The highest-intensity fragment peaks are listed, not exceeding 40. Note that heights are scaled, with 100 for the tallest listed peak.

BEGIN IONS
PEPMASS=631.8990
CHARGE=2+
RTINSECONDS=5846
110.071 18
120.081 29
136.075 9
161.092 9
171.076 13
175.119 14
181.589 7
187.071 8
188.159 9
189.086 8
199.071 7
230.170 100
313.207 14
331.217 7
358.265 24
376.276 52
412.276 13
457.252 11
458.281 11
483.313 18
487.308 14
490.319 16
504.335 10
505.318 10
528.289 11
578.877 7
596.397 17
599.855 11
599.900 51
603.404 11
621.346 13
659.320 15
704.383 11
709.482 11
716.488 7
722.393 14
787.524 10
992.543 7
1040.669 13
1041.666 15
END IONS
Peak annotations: 376.276 -> y1, 490.319 -> y2, 603.404 -> y3, 716.488 -> y4, 787.524 -> y5, 358.265 -> y1-H2O, 412.276 -> b2-CH4SO, 483.313 -> b3-CH4SO, 596.397 -> b4-CH4SO, 709.482 -> b5-CH4SO, 599.900 -> precursor-CH4SO²⁺, 230.170 -> whole tag
Proposed peptide: [TMT6plex]-M[Oxidation]VALLNK[TMT6plex]
How sure: 0.90
Molecular formula: C51[13C]8H105N11[15N]2O14S
Calculated monoisotopic mass: 1261.7834 Da
Precursor error: +0.1 ppm
Share of listed intensity explained: 50%
Neutral mass: 1261.783 Da
Residues whose order the peaks leave open: M1-V2

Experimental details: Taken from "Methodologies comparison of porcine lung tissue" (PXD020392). Organism of origin: Sus scrofa domesticus. Sample conditions: material: lung tissue; tmt mix: control and hydrogen sulfide inhalation lung samples; fraction: fraction 4. The proteins underwent trypsin digestion. Fragment spectra were generated by HCD and measured on Orbitrap Fusion Lumos.